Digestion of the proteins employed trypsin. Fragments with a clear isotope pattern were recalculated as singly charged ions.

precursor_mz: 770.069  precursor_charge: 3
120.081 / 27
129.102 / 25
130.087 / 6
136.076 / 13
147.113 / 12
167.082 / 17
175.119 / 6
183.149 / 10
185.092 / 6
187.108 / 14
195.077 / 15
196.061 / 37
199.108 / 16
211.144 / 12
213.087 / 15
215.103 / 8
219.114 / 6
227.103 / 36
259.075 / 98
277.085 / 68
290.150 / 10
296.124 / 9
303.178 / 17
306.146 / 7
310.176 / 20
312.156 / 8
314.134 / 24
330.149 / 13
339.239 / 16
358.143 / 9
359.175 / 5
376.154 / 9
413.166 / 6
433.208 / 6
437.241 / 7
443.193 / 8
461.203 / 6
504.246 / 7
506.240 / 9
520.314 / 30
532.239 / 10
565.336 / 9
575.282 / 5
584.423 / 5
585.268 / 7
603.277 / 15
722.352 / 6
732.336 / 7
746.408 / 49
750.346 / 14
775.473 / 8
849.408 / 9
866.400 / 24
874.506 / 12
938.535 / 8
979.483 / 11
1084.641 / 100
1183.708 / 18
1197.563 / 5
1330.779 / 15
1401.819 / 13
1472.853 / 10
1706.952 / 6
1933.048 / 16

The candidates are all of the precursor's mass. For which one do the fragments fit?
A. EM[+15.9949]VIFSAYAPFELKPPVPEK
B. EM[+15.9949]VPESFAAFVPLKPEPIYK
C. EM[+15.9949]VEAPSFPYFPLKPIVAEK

Candidate B: EM[+15.9949]VPESFAAFVPLKPEPIYK. Match counts for b and y ions: 5 for A, 14 for B and 5 for C.

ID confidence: 99%
Matched peaks: y1 +K at 147.113, y2 +Y at 310.176, y4 +PI at 520.314, y6 +PE at 746.408, y7 +K at 874.506, y9 +PL at 1084.641, y10 +V at 1183.708, y11 +F at 1330.779, y12 +A at 1401.819, y13 +A at 1472.853, y15 +SF at 1706.952, y17 +PE at 1933.048, b2 +EM[+15.9949] at 277.085, b3 +V at 376.154, y1-18 at 129.102, y1-17 at 130.087, b2-64 at 213.087, b2-18 at 259.075, b3-64 at 312.156, b3-18 at 358.143, int. PL-28 at 183.149, int. PE-28 at 199.108, int. PL at 211.144, int. FA at 219.114, int. PE at 227.103, int. FAA at 290.150, int. PES-18 at 296.124, int. SFA at 306.146, int. PES at 314.134, int. PLK at 339.239, int. PEPI at 437.241, int. PESF at 461.203, int. PESFA at 532.239, int. PLKPE at 565.336, int. PESFAA at 603.277, Imm-F at 120.081, Imm-Y at 136.076